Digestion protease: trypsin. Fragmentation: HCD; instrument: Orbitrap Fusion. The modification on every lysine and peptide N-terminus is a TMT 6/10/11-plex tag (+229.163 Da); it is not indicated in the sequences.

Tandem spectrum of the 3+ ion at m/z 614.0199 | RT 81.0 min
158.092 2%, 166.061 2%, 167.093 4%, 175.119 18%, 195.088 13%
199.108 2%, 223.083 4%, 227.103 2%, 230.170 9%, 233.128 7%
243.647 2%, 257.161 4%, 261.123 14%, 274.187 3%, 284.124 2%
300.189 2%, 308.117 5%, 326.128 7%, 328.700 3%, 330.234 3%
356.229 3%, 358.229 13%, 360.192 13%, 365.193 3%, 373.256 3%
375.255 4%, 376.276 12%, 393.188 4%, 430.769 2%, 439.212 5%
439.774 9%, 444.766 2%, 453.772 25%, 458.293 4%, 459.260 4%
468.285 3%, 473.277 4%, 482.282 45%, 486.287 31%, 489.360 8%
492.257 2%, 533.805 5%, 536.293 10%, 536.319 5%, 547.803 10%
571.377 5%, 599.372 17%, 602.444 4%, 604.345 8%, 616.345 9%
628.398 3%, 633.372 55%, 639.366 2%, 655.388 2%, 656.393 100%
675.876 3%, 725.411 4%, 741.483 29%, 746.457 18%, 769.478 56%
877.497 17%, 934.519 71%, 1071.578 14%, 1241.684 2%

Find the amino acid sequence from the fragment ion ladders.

Precursor m/z = 614.0199, charge = 3+, neutral mass = 1839.038 Da.

Beginning at water plus a proton (19.018), read the y ions from the C-terminus:
y1 175.119: +156.101 = R
y2 274.187: +99.068 = V
y3 373.256: +99.069 = V
y4 536.319: +163.063 = Y
y5 633.372: +97.053 = P
y6 746.457: +113.085 = L/I
y7 877.497: +131.040 = M
y8 934.519: +57.022 = G
y9 1071.578: +137.059 = H
y11 1241.684: +170.106 = a mass that would fit A + V, or G + L/I
How far from the last y ion to MH+? 598.36 = a gap (residues unknown)

b ladder from the N-terminus, baseline proton = 1.007:
b1 358.229: +357.222 = Q with the terminal +229.16
b2 486.287: +128.058 = Q
b3 599.372: +113.085 = L/I
b4 656.393: +57.021 = G
b5 769.478: +113.085 = L/I

The match is QQLGIHGMLPYVVR (calculated mass 1839.039 Da). Note that the steps do not separate L from I.

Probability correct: 0.99
Ion assignments: y1-NH3 = 158.092; internal-HG-CO = 167.093; y1 = 175.119; internal-HG = 195.088; whole tag = 230.170; internal-PY-CO = 233.128; y2-NH3 = 257.161; internal-PY = 261.123; y2 = 274.187; internal-HGM = 326.128; a1 = 330.234; y3-NH3 = 356.229; b1 = 358.229; internal-PYV = 360.192; internal-GIHG = 365.193; y3 = 373.256; internal-IHGM = 439.212; b6-H2O++ = 444.766; b6++ = 453.772; a2 = 458.293; internal-PYVV = 459.260; b7-H2O++ = 473.277; b7++ = 482.282; b2 = 486.287; y9++ = 536.293; y4 = 536.319; b8++ = 547.803; a3 = 571.377; b3 = 599.372; b9++ = 604.345; y5-NH3 = 616.345; a4 = 628.398; y5 = 633.372; b4-NH3 = 639.366; b4 = 656.393; a5 = 741.483; y6 = 746.457; b5 = 769.478; y7 = 877.497; y8 = 934.519; y9 = 1071.578; y11 = 1241.684